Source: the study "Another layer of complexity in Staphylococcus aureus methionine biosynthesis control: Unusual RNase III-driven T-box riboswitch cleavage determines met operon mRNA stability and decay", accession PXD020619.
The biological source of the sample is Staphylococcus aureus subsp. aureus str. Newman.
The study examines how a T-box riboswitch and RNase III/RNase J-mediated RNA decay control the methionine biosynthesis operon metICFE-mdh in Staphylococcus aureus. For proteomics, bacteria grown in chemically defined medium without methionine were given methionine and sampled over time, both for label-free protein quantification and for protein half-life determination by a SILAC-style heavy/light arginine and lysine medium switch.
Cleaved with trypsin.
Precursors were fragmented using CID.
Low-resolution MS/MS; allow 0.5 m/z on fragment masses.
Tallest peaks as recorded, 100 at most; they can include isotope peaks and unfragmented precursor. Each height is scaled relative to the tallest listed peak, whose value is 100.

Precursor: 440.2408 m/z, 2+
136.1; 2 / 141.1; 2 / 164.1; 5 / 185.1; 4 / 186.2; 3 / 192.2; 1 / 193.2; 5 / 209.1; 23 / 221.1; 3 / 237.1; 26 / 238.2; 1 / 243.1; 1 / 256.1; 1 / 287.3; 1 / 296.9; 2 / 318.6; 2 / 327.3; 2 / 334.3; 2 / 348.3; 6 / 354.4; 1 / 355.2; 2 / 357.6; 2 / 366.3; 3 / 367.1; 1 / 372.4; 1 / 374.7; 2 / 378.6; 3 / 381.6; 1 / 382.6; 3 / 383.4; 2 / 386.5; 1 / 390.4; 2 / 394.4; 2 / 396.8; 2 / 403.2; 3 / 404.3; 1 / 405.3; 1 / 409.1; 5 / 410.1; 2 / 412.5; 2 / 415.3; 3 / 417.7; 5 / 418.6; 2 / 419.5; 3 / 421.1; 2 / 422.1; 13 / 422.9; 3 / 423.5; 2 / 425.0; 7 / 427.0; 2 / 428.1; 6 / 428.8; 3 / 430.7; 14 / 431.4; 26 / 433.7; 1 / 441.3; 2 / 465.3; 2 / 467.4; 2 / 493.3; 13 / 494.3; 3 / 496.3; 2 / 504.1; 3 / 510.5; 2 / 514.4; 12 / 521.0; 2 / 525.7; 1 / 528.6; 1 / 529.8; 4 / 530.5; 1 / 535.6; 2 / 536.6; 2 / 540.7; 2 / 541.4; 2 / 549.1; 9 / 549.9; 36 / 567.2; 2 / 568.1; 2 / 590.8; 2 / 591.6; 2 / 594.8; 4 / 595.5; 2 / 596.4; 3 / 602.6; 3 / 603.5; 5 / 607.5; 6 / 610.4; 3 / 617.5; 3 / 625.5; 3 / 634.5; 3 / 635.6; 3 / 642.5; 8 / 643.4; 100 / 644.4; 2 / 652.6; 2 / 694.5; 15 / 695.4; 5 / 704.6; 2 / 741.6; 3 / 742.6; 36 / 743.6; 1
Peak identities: 185.1 -> y1 +R[+10.0083], 415.3 -> y3 +MV, 514.4 -> y4 +V, 643.4 -> y5 +E, 742.6 -> y6 +V, 237.1 -> b2 +HV, 366.3 -> b3 +E, 596.4 -> b5 +VM, 695.4 -> b6 +V, 625.5 -> y5-18, 348.3 -> b3-18, 209.1 -> a2, 431.4 -> precursor-18^2+, 644.4 -> y5 isotope, 743.6 -> y6 isotope
Proposed sequence: HVEVMVR[+10.0083], probability 0.99
Formula: C31[13C]6H64N8[15N]4O10S
Calculated monoisotopic mass: 878.4672 Da
Error: -0.1 ppm
Species: Staphylococcus aureus
Order not fixed by the main ion series: none